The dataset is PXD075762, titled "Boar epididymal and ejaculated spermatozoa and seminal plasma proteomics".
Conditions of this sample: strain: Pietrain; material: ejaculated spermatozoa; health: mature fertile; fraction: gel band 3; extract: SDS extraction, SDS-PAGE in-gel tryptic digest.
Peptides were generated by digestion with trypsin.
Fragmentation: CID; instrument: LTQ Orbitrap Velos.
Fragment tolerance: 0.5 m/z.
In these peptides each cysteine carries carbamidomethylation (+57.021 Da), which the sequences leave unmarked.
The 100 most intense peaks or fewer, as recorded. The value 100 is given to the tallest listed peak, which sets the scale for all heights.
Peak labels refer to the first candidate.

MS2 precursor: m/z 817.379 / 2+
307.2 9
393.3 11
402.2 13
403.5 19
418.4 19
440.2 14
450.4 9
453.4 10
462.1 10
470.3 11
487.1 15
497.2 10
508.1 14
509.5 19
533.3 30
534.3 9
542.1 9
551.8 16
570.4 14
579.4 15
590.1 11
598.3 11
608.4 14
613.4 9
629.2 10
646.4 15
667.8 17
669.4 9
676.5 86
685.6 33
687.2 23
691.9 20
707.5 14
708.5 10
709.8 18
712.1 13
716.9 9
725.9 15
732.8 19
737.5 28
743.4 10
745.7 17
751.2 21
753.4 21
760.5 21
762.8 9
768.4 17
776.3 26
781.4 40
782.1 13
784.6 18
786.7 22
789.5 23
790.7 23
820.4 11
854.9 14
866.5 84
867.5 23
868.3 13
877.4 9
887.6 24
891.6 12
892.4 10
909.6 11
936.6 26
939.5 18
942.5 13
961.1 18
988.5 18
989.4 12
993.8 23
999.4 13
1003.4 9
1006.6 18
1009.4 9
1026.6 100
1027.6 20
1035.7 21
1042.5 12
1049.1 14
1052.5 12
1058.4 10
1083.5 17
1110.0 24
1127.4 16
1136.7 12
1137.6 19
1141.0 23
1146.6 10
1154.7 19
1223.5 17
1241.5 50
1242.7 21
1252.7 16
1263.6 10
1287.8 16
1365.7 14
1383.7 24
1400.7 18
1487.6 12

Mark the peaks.
393.3 b3, 418.4 y4, 462.1 b4-H2O, 533.3 y5, 534.3 y5 isotope, 608.4 b5, 646.4 y6, 676.5 y12-H2O++, 685.6 y12++, 751.2 b6-NH3, 768.4 b6, 866.5 y8, 867.5 y8 isotope, 988.5 b8, 989.4 b8 isotope, 1026.6 y9, 1027.6 y9 isotope, 1083.5 b9-H2O, 1154.7 y10, 1241.5 y11, 1242.7 y11 isotope, 1400.7 b12, 1487.6 b13

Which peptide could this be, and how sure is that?
TYQSQCGYLDALSK
ID confidence: 0.99

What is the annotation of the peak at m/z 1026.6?
At m/z 1026.6 the ion is y9, which denotes the last 9 residues (CGYLDALSK), charge 1+.